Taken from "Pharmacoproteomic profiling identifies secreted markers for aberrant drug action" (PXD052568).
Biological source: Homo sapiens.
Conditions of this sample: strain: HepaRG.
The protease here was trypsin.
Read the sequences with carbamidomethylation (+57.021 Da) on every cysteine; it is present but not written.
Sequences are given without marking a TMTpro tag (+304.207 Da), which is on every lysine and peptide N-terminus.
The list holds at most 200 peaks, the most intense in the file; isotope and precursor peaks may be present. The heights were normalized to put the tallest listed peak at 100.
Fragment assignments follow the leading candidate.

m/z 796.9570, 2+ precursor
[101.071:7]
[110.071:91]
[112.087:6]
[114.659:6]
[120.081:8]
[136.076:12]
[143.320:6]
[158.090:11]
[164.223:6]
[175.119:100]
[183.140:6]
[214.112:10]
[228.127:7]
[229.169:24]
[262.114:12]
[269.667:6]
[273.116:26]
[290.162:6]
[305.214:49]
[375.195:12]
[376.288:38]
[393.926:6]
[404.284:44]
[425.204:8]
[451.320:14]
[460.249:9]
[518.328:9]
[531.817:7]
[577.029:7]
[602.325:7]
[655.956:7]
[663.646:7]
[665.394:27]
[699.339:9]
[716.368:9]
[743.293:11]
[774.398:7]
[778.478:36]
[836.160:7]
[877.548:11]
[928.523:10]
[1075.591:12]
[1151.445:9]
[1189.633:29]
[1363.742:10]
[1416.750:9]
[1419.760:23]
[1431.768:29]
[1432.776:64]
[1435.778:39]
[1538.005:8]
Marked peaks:
| m/z | ion |
|---|---|
| 175.119 | y1 |
| 305.214 | intact tag |
| 404.284 | b1 |
| 376.288 | a1 |
| 778.478 | b4 |
| 1189.633 | y11 |
| 665.394 | b3 |
| 273.116 | y2-NH3 |
| 1075.591 | y10 |
| 877.548 | b5 |
| 928.523 | y9 |
| 518.328 | b2 |
| 716.368 | y7 |
| 699.339 | y7-NH3 |
| 460.249 | y4 |
| 120.081 | Imm-F |
| 602.325 | y6 |
| 112.087 | Imm-R-NH3 |
Putative peptide: VNFLVNAAGIN(+0.98)R
Probability: 0.99
Mass error: -0.8 ppm; Bond coverage: 8 of 11; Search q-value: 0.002; Taxon: Homo sapiens; Neutral mass: 1591.899 Da; Order not shown by the fragments: G9-N11